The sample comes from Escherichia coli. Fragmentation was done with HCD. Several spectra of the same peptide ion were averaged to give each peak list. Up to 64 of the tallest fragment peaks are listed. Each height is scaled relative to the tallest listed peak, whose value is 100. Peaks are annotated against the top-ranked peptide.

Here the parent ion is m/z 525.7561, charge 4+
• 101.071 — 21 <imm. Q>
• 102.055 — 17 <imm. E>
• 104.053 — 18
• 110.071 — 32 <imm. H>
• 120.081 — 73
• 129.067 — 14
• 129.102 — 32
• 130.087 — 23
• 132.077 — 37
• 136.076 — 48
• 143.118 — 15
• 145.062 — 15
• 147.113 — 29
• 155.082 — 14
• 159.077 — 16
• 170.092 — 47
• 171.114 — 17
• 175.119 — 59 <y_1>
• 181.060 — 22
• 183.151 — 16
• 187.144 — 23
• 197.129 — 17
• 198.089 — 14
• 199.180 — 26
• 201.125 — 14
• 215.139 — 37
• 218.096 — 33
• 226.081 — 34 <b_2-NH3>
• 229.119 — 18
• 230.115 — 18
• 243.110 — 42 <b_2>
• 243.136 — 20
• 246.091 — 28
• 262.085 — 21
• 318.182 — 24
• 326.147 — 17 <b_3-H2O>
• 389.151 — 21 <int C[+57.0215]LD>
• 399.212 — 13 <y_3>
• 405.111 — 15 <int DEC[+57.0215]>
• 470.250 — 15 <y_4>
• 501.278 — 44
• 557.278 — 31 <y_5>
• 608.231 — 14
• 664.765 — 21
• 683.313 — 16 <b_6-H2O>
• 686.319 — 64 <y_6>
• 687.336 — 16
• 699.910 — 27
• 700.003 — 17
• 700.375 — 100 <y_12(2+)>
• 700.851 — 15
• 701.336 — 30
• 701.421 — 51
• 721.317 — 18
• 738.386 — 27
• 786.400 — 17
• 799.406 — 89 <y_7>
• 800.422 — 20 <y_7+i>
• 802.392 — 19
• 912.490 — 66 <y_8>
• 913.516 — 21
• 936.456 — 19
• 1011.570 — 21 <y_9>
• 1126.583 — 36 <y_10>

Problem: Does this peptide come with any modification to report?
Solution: Yes, as follows: carbamidomethylation on C7.

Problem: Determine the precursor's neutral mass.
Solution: It is 2098.995 Da, since (m/z − 1.00728) × 4 gives that value.

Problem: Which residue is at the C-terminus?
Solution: Arginine, R.

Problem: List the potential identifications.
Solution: NQTLDEC[+57.0215]LDVIIESAHSR (prob. 99%)

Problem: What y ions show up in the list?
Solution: y1, y3, y4, y5, y6, y7, y8, y9, y10 and y12.